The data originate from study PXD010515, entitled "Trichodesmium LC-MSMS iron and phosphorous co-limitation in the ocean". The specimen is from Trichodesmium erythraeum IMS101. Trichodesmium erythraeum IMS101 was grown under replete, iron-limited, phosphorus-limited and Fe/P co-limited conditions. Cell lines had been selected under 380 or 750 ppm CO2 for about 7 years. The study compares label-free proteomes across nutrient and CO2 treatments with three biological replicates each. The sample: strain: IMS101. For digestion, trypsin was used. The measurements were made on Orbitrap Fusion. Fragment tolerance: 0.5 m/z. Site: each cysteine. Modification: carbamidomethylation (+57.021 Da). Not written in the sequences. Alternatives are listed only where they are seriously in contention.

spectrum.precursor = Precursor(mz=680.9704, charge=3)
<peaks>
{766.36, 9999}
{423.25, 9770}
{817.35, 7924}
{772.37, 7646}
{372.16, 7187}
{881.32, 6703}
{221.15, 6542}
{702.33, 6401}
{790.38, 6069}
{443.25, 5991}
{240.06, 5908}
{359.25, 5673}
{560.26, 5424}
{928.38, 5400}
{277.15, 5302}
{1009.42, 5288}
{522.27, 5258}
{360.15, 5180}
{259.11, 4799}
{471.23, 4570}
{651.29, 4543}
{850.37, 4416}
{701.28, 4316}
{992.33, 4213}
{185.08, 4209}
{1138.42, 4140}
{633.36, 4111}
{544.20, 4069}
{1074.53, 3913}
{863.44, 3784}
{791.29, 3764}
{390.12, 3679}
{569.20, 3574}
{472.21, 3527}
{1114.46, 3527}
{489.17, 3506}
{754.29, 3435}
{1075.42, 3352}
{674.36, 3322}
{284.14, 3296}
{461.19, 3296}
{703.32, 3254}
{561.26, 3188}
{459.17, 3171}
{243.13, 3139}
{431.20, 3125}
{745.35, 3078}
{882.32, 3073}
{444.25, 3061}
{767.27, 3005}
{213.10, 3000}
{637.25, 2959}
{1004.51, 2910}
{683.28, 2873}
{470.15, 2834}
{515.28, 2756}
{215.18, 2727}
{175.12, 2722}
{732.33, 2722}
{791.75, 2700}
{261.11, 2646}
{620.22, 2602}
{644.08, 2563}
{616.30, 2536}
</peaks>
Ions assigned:
b2-H2O or y2-NH3	259.11
b2	277.15
b3	390.12
y3	423.25
b4	489.17
y4	522.27
y5	651.29
y6	766.36
y6 isotope	767.27
b7-H2O	772.37
b7	790.38
b7 isotope	791.29
y7	881.32
y7 isotope	882.32
a9	1004.51
y8	1009.42
y9	1138.42
Ranking: {"EM[Oxidation]LVETAIEQDDEVM[Oxidation]EK": 0.99}
Calculated mass: 2039.8915 Da
Precursor error: -1.0 ppm
Matched intensity: 33%
Bonds covered: 11 of 16
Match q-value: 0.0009
Protein match: Elongation factor G 2 (fusA2, Q10W80)
Position in protein: 211-227
Organism: Trichodesmium erythraeum
Order not shown by the fragments: E1-M2, E5-A7, M15-K17